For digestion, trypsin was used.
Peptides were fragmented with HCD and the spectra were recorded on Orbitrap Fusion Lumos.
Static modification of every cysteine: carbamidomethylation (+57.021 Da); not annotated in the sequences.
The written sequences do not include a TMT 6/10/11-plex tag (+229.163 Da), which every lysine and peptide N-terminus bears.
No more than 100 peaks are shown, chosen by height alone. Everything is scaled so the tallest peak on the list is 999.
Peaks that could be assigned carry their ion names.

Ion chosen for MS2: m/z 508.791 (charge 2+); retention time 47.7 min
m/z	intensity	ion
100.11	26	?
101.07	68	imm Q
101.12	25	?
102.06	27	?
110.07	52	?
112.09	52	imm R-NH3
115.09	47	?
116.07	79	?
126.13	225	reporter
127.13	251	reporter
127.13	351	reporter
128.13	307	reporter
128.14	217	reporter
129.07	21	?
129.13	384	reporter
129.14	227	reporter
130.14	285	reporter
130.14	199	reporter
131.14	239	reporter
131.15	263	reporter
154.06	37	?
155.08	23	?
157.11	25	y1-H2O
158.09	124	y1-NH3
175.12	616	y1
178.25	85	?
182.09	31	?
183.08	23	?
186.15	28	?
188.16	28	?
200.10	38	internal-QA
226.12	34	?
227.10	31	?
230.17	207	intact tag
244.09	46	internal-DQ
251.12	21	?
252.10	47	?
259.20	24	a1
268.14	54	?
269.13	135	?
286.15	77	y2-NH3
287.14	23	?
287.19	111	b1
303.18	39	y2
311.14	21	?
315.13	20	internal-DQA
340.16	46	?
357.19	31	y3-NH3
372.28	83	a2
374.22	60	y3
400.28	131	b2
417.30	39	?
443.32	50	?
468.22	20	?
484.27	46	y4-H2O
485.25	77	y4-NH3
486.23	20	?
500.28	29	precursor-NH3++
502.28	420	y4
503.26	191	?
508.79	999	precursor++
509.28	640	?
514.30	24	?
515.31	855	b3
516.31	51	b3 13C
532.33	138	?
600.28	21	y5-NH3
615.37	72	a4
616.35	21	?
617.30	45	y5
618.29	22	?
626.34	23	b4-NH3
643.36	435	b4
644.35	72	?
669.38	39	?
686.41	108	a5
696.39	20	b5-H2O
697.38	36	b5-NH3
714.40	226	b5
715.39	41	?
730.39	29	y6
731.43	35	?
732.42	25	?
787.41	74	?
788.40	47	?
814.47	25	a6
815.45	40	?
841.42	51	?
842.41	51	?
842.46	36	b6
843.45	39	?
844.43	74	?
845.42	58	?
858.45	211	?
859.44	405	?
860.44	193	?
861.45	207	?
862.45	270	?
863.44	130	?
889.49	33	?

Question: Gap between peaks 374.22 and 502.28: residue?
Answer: Gap: 128.06 | Match: glutamine (Q) | Residue mass: 128.06

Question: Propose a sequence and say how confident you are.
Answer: GLDQAQR [confident]

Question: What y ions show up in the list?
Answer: y1, y2, y3, y4, y5 and y6.

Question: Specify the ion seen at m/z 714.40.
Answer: Ion: b5. m/z: 714.40. Corresponds to the first 5 residues (GLDQA), charge 1+.

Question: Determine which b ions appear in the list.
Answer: b1, b2, b3, b4, b5 and b6.